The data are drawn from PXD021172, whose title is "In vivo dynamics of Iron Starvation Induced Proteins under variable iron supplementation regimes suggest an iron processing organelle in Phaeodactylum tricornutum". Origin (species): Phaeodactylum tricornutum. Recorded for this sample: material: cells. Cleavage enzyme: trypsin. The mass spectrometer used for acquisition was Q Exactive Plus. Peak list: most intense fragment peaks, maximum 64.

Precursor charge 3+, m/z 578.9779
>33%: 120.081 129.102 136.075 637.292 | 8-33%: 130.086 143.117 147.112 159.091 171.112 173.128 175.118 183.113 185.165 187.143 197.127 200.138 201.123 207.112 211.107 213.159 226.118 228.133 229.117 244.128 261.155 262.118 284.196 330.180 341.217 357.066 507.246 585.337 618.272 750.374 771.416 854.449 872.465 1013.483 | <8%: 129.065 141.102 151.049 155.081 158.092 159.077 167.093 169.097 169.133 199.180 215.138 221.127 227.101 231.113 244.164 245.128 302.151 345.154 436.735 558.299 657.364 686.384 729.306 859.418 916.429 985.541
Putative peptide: KGPFQVNTLLGGFDNK (99%)
Molecular formula: C79H123N21O23; Share of listed intensity explained: 50%; Backbone bonds with an ion: 8 of 15; Taxon: Phaeodactylum tricornutum; Order not shown by the fragments: K1-Q5, G11-D14
Peak annotations: 120.081 is immonium F, 129.102 is y1-H2O, 637.292 is y6, 228.133 is internal LGG, 750.374 is y7, 872.465 is b8, 261.155 is y2, 147.112 is y1, 341.217 is internal LLGG, 130.086 is y1-NH3, 207.112 is b4-NH3(2+), 854.449 is b8-H2O, 284.196 is internal LLG, 262.118 is internal GGF, 771.416 is b7, 244.128 is y2-NH3, 436.735 is b8(2+), 985.541 is b9, 558.299 is b5, 169.097 is b2-NH3, 657.364 is b6, 302.151 is internal GPF